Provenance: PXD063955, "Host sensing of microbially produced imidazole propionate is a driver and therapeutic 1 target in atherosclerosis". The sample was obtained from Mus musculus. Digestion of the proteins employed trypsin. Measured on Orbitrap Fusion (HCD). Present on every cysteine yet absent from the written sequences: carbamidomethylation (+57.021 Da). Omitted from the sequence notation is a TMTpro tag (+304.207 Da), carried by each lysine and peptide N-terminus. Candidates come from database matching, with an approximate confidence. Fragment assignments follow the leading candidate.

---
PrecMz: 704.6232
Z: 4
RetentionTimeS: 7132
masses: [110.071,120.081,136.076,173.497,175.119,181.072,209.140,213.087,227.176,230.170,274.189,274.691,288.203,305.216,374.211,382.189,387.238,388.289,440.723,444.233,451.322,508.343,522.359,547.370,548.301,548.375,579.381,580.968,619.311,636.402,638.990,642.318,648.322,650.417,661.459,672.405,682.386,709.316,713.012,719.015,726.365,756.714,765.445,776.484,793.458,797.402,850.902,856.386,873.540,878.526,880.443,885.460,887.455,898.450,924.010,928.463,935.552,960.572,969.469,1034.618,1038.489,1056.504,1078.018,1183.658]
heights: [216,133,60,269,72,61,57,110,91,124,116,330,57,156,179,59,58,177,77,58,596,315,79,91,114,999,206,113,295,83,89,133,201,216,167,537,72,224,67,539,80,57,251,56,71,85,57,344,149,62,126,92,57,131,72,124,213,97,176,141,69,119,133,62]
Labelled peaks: 548.375: y2 | 451.322: y1 | 719.015: b13 3+ | 856.386: b4 | 274.691: y2 2+ | 619.311: b10 3+ | 709.316: b3 | 110.071: imm. H | 648.322: b11 3+ | 969.469: b5 | 661.459: y3 | 305.216: cleaved tag | 873.540: y5 | 120.081: imm. F | 1078.018: b13 2+ | 928.463: b10 2+ | 1056.504: b6 | 580.968: b9 3+ | 213.087: internal PD | 960.572: y6 | 924.010: y11 2+ | 1038.489: b6-H2O | 756.714: b14 3+ | 776.484: y4
Sequence: N[+0.9840]ECFLSHKDDSPDLPK
Confidence: probable, 95%
Modifications: deamidation on N1
Calculated monoisotopic mass: 2814.4680 Da
Precursor mass error: -1.5 ppm
Intensity explained: 53%
Backbone bonds with an ion: 11 of 15
Protein match: Albumin (ALB, P02769)
Protein positions: 123-138
Species: Bos taurus
Order not fixed by the main ion series: N1-C3, H7-D9